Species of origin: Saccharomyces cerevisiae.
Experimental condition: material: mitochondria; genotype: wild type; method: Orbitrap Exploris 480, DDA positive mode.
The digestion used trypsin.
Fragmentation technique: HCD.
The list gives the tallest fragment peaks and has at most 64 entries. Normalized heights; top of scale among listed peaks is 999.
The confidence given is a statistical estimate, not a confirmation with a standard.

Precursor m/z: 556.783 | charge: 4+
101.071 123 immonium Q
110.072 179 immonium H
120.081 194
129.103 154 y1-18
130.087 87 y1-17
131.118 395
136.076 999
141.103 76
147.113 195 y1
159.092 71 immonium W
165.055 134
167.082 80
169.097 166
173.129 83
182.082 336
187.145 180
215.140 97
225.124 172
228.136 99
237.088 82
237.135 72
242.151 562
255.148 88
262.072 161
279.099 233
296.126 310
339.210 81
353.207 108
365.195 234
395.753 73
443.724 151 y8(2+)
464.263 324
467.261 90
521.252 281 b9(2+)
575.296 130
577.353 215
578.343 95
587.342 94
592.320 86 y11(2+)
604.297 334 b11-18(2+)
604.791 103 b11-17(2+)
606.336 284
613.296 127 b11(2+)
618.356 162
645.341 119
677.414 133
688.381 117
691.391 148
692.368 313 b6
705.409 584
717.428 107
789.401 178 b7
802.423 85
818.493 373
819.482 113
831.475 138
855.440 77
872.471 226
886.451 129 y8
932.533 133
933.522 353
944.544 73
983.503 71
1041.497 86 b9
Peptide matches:
1. PMLHNVPHDPSLPGQWEAAK (medium, 75%)